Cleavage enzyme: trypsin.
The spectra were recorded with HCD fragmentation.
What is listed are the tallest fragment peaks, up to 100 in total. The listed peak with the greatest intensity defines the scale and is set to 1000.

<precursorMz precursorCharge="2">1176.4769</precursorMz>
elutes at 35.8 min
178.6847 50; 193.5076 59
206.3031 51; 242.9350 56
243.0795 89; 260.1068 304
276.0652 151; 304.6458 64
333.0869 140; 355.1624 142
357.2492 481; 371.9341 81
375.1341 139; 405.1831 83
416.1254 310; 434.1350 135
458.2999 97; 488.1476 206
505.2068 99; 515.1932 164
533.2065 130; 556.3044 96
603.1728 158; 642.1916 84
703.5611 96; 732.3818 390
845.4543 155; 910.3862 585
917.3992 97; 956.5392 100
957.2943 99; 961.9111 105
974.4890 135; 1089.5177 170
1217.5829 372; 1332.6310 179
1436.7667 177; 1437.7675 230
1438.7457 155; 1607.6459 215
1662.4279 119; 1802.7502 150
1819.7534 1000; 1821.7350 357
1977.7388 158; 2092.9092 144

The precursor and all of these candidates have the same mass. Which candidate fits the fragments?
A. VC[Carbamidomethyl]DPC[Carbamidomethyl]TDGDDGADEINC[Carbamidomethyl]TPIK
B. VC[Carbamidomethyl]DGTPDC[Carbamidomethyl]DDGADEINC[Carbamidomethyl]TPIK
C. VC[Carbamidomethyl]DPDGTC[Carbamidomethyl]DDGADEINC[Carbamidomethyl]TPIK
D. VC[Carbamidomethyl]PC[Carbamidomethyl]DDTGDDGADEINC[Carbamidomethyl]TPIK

VC[Carbamidomethyl]DGTPDC[Carbamidomethyl]DDGADEINC[Carbamidomethyl]TPIK, option B.

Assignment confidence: 99%
Marked peaks: 357.2492 (y3); 458.2999 (y4); 732.3818 (y6); 845.4543 (y7); 974.4890 (y8); 1089.5177 (y9); 1217.5829 (y11); 1332.6310 (y12); 1607.6459 (y14); 1819.7534 (y16); 910.3862 (y16++); 260.1068 (b2); 375.1341 (b3); 533.2065 (b5); 1802.7502 (y16-NH3); 515.1932 (b5-H2O); 505.2068 (a5); 276.0652 (int. C[Carbamidomethyl]D); 333.0869 (int. C[Carbamidomethyl]DG); 434.1350 (int. C[Carbamidomethyl]DGT); 488.1476 (int. PDC[Carbamidomethyl]D); 603.1728 (int. PDC[Carbamidomethyl]DD)